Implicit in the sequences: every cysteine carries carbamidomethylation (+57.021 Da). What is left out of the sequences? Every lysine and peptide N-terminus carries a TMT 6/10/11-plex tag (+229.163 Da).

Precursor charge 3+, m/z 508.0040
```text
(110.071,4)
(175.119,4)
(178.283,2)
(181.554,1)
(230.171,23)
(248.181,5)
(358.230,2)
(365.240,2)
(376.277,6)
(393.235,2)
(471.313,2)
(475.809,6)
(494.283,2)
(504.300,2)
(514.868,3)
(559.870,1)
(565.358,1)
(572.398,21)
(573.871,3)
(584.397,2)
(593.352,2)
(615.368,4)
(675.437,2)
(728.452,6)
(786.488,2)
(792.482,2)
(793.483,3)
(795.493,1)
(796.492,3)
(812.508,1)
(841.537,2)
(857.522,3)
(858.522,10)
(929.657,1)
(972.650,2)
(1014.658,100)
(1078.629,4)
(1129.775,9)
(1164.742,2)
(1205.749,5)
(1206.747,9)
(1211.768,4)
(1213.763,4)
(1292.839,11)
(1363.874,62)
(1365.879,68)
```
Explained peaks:
m/z 230.171: intact tag
m/z 572.398: y3
m/z 1129.775: y6
m/z 475.809: b4²⁺
m/z 376.277: y1
m/z 514.868: y5²⁺
m/z 573.871: b6²⁺
m/z 393.235: b1
m/z 365.240: a1
m/z 494.283: b2
m/z 593.352: b3
m/z 929.657: y4
m/z 565.358: a3
Call: YTVKPVK (confidence 90%)
Modifications: only the fixed ones; Mass error: +0.2 ppm; Intensity explained: 19%; Backbone bonds with an ion: 5 of 6; Species: Mus musculus; Measured neutral mass: 1520.990 Da

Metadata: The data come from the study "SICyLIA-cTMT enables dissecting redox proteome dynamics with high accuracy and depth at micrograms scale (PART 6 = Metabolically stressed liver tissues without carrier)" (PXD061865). organism=Mus musculus. Conditions of this sample: strain: C57BL/6J background; material: liver; tmt channels: wild type and ob/ob mouse livers. The proteins underwent trypsin digestion. Instrument of acquisition: Orbitrap Fusion Lumos. Where isotope peaks gave a fragment's charge, it was converted to its singly charged m/z.